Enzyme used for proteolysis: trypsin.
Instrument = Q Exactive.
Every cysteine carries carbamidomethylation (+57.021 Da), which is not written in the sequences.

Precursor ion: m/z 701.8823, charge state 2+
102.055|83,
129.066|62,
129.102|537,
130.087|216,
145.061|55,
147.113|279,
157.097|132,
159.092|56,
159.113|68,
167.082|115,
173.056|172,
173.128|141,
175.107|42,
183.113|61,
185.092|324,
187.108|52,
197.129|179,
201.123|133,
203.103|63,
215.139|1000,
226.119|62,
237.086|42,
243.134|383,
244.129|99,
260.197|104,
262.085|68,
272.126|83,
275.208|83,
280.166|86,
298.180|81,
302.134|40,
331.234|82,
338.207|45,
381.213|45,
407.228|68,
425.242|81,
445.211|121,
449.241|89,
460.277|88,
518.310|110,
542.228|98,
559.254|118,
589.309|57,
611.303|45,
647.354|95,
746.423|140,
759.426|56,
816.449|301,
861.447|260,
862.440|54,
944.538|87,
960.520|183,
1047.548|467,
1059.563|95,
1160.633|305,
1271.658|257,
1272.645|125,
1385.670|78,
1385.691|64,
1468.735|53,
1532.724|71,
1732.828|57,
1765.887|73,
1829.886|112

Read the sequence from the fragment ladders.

Precursor record: m/z 701.8823 | charge 2+ | neutral mass 1401.750 Da.

y series from the C-terminal end, starting value H2O + H+ (19.018):
y1 147.113: +128.095 = K
y2 275.208: +128.095 = K
y4 518.310: +243.102 = a gap (could be D + K, or D + Q, or E + N, or G + W, in either order)
y5 647.354: +129.044 = E
y6 746.423: +99.069 = V
y7 861.447: +115.024 = D
y8 960.520: +99.073 = V
y9 1047.548: +87.028 = S
y10 1160.633: +113.085 = L/I
Between the last y ion and the whole peptide (MH+): 242.12 = a gap (could be E + L/I, or K + N, in either order)

The steps fix [gap 242.12]LSVDVE[gap 243.102]KK, where a mass stands for residues that they leave open. Leu and Ile weigh the same, so both are written L.

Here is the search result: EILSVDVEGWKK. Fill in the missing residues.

242.12: EI, 242.127 by calculation
243.102: GW, 243.101 by calculation
Peptide mass: 1401.750 Da (calculated).

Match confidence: 0.99
Fragment annotation: 215.14 (a2), 129.10 (y1-H2O), 1047.55 (y9), 243.13 (b2), 1160.63 (y10), 147.11 (y1), 861.45 (y7), 130.09 (y1-NH3), 960.52 (y8), 173.13 (int(LS-CO)), 746.42 (y6), 201.12 (int(LS)), 518.31 (y4), 647.35 (y5), 102.06 (a1), 275.21 (y2), 425.24 (b4-H2O), 159.11 (int(SV-CO)), 183.11 (int(LS-H2O)), 159.09 (immonium W), 187.11 (int(SV)), 338.21 (b3-H2O), 302.13 (int(SVD))
Probably co-isolated: DGVPSIM[+15.9949]NPDDKGGLEEALK, 3+, precursor 701.01. Ions: 173.06 (b2), 260.20 (y2), 272.13 (b3), 331.23 (y3), 460.28 (y4), 759.43 (y7), 816.45 (y8), 944.54 (y9), 1059.56 (y10), 1271.66 (y12), 1385.69 (y13), 1532.72 (y14)